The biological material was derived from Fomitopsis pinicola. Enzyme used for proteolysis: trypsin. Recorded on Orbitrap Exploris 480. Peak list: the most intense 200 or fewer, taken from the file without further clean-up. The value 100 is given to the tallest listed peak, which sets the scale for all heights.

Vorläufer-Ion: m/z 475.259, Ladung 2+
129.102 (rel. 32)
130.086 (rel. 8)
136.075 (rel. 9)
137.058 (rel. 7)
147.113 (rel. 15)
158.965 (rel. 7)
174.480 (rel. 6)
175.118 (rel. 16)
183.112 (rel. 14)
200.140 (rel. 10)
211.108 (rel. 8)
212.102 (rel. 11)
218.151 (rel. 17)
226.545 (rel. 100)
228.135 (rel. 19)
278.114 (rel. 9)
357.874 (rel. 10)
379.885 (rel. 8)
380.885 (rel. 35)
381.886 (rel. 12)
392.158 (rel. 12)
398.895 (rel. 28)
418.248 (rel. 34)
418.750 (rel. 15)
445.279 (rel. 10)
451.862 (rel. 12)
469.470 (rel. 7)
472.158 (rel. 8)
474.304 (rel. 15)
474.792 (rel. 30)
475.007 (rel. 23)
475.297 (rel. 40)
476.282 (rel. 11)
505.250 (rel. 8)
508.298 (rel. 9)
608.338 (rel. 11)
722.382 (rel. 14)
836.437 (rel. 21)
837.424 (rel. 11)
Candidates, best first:
  LNNYNLAK, 99%
Formula: C42H68N12O13 | Bond coverage: 6 of 7 | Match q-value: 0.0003 | From protein: V-type proton ATPase subunit C (FOMPIDRAFT_135508, S8EIN5) | Stretches of unproven order: N5-L6
Marked peaks: 129.10 (y1-H2O); 130.09 (y1-NH3); 136.08 (immonium Y); 147.11 (y1); 200.14 (a2); 211.11 (b2-NH3); 218.15 (y2); 228.14 (b2); 392.16 (int(NNY)); 445.28 (y4); 505.25 (b4); 608.34 (y5); 722.38 (y6); 836.44 (y7)